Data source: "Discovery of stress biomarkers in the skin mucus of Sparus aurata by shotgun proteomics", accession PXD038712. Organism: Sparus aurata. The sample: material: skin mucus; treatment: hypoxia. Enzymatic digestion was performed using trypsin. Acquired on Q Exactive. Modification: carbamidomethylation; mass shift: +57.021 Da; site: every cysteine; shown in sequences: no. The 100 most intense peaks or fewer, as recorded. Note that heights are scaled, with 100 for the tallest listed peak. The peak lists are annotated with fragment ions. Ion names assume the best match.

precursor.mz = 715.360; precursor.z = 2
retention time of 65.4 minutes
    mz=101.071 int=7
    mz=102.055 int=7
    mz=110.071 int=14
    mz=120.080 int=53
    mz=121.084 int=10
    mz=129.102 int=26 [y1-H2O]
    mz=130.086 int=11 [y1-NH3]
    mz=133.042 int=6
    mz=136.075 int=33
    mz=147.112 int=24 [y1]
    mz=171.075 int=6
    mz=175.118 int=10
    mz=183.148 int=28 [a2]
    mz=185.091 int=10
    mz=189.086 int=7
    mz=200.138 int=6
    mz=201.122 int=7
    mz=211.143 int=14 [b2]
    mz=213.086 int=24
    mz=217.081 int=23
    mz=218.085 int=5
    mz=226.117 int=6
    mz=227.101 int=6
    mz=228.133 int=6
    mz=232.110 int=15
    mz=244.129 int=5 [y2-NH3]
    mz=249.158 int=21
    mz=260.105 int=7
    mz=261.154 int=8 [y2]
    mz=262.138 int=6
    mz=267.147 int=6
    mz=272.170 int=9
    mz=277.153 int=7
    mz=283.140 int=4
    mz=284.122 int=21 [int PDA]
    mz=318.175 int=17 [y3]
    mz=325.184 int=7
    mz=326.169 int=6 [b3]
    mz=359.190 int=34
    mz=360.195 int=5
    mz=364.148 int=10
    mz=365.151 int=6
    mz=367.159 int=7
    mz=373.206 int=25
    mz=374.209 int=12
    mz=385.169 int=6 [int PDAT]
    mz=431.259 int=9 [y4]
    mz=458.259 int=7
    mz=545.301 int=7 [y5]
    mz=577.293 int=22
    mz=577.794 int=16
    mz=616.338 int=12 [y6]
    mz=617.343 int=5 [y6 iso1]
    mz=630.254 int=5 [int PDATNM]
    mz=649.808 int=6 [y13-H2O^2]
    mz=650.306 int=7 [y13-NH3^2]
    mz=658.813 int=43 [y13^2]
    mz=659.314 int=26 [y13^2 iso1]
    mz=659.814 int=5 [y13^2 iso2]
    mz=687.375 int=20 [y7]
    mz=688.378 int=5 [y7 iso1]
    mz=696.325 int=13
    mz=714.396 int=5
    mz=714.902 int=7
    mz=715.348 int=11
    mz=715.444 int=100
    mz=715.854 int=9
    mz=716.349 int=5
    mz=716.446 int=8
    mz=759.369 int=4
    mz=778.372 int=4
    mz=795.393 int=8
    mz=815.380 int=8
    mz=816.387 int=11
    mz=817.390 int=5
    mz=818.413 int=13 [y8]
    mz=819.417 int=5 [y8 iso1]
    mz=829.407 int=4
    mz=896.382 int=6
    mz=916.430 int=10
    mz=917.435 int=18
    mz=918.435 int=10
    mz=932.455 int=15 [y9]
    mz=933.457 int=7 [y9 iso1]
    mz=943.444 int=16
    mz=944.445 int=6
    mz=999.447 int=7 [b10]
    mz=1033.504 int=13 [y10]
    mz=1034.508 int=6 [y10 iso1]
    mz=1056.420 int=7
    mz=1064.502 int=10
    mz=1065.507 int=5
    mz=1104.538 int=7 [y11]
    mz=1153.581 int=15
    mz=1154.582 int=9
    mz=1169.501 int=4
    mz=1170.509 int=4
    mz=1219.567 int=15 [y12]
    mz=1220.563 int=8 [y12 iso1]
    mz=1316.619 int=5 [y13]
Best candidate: IPDATNMAANIGNK
Confidence in the match: near certain
Calculated mass: 1428.7031 Da
Bond coverage: 13 of 13
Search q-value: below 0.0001
Protein's organism: Sparus aurata
Neutral mass: 1428.705 Da
Order taken from the database: none